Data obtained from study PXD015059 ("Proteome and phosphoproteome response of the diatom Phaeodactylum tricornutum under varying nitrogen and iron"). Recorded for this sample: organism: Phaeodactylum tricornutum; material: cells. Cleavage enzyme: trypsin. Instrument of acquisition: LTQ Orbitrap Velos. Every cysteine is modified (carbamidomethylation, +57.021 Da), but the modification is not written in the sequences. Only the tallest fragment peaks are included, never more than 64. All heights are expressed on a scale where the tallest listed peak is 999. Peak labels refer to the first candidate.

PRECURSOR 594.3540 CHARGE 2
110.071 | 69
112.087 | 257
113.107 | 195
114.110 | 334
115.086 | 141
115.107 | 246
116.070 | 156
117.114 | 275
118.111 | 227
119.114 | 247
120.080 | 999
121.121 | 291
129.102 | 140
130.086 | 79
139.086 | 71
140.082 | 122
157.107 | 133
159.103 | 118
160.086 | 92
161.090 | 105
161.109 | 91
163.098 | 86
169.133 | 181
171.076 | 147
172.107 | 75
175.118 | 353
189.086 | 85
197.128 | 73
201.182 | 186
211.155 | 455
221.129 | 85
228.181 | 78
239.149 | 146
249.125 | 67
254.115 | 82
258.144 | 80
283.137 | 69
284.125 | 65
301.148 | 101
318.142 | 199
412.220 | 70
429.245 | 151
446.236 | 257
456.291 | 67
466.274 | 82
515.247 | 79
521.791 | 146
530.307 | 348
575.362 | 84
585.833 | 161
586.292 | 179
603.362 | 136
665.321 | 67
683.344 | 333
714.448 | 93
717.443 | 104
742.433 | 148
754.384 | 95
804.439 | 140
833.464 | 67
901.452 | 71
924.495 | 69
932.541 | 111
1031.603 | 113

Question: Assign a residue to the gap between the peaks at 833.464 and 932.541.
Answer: A residue mass of 99.068, that of valine (V), matches the observed gap of 99.077.

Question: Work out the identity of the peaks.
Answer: y4 at 429.245; y7 at 833.464; y8 at 932.541; y9 at 1031.603; b4 at 456.291; b5 at 603.362; y1-H2O at 129.102; y1-NH3 at 130.086; y2-NH3 at 258.144; y4-NH3 at 412.220; b2-NH3 at 239.149; b6-NH3 at 742.433; a2 at 228.181; p-NH3 2+ at 585.833; imm R-NH3 at 112.087; imm F at 120.080

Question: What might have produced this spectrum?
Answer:
#1 RVVTFRPGQK: confident, 99%

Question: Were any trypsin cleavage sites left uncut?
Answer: 1 in total, after R1.

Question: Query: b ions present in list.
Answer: b4 and b5.

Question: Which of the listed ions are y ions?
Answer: y4, y7, y8 and y9.

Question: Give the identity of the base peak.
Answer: Peak at m/z 120.080, assigned imm F: the immonium ion of phenylalanine.